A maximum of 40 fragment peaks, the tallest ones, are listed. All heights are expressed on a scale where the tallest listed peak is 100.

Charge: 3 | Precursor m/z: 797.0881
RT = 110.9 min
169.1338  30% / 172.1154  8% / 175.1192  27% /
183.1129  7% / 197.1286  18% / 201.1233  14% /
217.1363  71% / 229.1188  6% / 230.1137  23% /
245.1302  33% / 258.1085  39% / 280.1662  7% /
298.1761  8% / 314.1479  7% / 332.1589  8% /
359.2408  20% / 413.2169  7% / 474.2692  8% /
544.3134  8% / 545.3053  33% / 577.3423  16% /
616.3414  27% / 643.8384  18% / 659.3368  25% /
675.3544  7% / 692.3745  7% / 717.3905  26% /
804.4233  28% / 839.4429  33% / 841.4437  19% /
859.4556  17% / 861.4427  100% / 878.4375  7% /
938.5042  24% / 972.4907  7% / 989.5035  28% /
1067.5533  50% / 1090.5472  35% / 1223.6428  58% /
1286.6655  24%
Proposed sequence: MIPFSVLDLSPVTQGSTAADALR (very strong)
Formula: C105H173N27O34S | Protein: Luciferase-like monooxygenase (MXAN_5094, Q1D275) | Location: 1-23
Peaks accounted for: [(169.13, "internal PV-CO"), (175.12, "y1"), (183.11, "internal LS-H2O"), (197.13, "internal PV"), (201.12, "internal LS"), (217.14, "a2"), (229.12, "internal LD"), (230.11, "internal TQ"), (245.13, "b2"), (258.11, "internal AAD"), (280.17, "internal LSP-H2O"), (298.18, "internal LSP"), (314.15, "internal PFS-H2O"), (332.16, "internal PFS"), (359.24, "y3"), (474.27, "y4"), (544.31, "internal PFSVL"), (545.31, "y5"), (616.34, "y6"), (643.84, "y13++"), (659.34, "internal PFSVLD"), (675.35, "b6"), (717.39, "y7"), (804.42, "y8"), (861.44, "y9"), (989.50, "y10"), (1090.55, "y11"), (1286.67, "y13")]

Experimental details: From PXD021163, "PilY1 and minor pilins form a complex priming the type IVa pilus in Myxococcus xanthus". Species sampled: Myxococcus xanthus DK 1622. The sample: strain: DK1622 derivative. The peptides come from proteins digested with trypsin. The peptides were measured on Q Exactive.